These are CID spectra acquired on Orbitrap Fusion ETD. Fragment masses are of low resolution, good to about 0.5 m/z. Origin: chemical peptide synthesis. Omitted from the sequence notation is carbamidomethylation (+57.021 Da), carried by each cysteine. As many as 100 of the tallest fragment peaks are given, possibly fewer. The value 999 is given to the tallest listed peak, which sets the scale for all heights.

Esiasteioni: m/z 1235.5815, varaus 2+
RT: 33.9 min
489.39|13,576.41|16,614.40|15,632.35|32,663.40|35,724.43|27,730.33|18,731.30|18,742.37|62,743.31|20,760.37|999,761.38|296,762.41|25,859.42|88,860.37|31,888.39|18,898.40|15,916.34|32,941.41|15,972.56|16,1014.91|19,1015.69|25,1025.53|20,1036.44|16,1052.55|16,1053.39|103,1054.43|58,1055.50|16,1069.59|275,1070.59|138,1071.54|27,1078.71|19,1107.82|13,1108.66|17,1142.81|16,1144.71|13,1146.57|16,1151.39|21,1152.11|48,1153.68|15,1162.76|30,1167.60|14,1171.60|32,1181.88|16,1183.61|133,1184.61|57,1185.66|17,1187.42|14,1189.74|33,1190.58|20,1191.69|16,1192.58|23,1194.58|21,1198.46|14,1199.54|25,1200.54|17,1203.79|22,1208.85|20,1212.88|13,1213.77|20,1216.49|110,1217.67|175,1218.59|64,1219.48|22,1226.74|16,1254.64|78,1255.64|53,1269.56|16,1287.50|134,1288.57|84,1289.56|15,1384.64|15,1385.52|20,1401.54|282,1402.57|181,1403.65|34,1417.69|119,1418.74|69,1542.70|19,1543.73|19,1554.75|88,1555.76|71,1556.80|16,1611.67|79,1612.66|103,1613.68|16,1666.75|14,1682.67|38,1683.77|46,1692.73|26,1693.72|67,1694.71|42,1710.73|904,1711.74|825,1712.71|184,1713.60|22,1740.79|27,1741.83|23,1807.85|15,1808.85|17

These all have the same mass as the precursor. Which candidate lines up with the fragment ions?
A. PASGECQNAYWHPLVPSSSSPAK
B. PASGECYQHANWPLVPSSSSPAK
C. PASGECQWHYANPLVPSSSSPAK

Option C.

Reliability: confident
Identified fragments: y7 = 663.40, y8 = 760.37, y9 = 859.42, y11 = 1069.59, y12 = 1183.61, y13 = 1254.64, y14 = 1417.69, y15 = 1554.75, y16 = 1740.79, b8 = 916.34, b9 = 1053.39, b10 = 1216.49, b11 = 1287.50, b12 = 1401.54, b14 = 1611.67, b15 = 1710.73, y8-H2O = 742.37, b10-NH3 = 1199.54, b15-H2O = 1692.73, b15-NH3 = 1693.72, a15 = 1682.67, y8 M+1 = 761.38, y9 M+1 = 860.37, b9 M+1 = 1054.43, y11 M+1 = 1070.59, y12 M+1 = 1184.61, b10-NH3 M+1 = 1200.54, y13 M+1 = 1255.64, b11 M+1 = 1288.57, b12 M+1 = 1402.57, y14 M+1 = 1418.74, y15 M+1 = 1555.76, b15-NH3 M+1 = 1694.71, b15 M+1 = 1711.74, y16 M+1 = 1741.83